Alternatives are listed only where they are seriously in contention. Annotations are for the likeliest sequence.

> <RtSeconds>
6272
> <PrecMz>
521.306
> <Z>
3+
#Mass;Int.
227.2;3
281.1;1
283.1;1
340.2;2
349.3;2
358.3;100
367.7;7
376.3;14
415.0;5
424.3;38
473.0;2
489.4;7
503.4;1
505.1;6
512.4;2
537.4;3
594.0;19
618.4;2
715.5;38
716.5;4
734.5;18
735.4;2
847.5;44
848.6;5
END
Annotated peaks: y1 376.3, y2 489.4, y3 618.4, y4 715.5, y5^2 415.0, b5 734.5, b5^2 367.7, b6 847.5, b6^2 424.3, b8^2 537.4, b9^2 594.0, y1-H2O or y4^2 358.3, b5 isotope 735.4, b6 isotope 848.6
Top hit: (tmt)-SC(cam)GSLLPELK(tmt)
Estimated confidence: 0.99
Mods: a TMT 6/10/11-plex tag on the N-terminus, carbamidomethylation on C2 and a TMT 6/10/11-plex tag on K10; Share of listed intensity explained: 93%; Protein's organism: Homo sapiens; Stretches of unproven order: S1-L5

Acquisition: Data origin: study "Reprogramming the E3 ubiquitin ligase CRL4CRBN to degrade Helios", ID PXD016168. The sample was prepared from Homo sapiens. Sample conditions: run type: fraction series; strain: Jurkat; material: cells; health: T-cell acute lymphoblastic leukemia cell line; time: 4 hours; tmt channels: vehicle (DMSO) x3, ALV1 1 µM, ALV2 1 µM; fraction: 23. The digest was prepared with trypsin. MS2 spectra: CID, acquired on Orbitrap Fusion Lumos. Fragments were measured at unit resolution, so match them within 0.5 m/z.